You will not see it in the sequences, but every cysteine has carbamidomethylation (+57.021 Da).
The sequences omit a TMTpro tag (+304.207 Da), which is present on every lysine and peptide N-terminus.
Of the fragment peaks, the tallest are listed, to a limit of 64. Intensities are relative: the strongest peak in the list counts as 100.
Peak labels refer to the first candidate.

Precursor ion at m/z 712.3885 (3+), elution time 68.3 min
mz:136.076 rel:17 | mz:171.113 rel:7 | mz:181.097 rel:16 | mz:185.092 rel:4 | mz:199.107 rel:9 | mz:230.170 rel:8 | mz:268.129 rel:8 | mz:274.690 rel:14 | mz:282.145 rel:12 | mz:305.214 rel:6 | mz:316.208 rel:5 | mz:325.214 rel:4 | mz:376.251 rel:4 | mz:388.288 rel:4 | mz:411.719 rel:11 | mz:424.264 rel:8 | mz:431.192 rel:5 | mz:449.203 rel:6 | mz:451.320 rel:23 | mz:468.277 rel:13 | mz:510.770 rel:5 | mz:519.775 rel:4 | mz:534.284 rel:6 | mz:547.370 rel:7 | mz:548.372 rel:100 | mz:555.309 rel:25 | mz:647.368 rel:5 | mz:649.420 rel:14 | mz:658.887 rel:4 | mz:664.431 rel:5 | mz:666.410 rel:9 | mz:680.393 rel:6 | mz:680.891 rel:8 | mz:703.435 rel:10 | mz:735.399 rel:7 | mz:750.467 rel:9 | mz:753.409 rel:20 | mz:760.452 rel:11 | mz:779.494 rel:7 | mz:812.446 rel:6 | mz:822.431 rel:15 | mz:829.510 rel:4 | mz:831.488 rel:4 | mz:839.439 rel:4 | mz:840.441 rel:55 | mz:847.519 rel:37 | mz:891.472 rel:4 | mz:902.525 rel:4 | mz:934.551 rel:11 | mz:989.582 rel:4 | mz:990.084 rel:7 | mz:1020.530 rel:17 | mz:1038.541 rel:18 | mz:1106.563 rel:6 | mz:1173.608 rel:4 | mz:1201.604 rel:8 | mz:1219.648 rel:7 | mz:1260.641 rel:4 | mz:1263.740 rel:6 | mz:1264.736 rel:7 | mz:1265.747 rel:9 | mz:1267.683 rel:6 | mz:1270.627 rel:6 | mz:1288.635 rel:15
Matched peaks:
- y1, 451.32
- y2, 548.37
- y2 2+, 274.69
- y3, 649.42
- y3 2+, 325.21
- y4, 750.47
- y5, 847.52
- y5 2+, 424.26
- y6, 934.55
- b1, 468.28
- b2, 555.31
- b4, 753.41
- b5, 840.44
- b7, 1038.54
- b8, 1201.60
- b9, 1288.64
- y3-H2O 2+, 316.21
- y5-H2O, 829.51
- b4-H2O, 735.40
- b5-H2O, 822.43
- b7-H2O, 1020.53
- b9-H2O, 1270.63
- a5, 812.45
- a8, 1173.61
- a9, 1260.64
- int(PT-CO), 171.11
- int(PT-H2O), 181.10
- int(SP), 185.09
- int(PT), 199.11
- int(SPTY), 449.20
- imm(Y), 136.08
- intact tag, 305.21
Candidate peptides:
1) YSPTSPTYSPTTPK: 99%
PTMs: only the fixed ones
Chemical formula: C85[13C]14H153N17[15N]4O30
Theoretical neutral mass: 2134.1443 Da
Protein's organism: Homo sapiens
Neutral mass: 2134.144 Da
Order taken from the database: P3-T4, P6-T7

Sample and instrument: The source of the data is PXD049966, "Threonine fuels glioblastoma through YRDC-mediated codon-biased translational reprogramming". The sample originates from Homo sapiens. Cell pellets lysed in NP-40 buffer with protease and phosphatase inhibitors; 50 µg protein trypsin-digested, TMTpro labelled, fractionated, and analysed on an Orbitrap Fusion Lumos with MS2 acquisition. Conditions of this sample: strain: GSC456; material: glioblastoma stem cells; health: glioblastoma; fraction: 04. enzyme=trypsin. The measurements used Orbitrap Fusion Lumos as the mass spectrometer and HCD for fragmentation.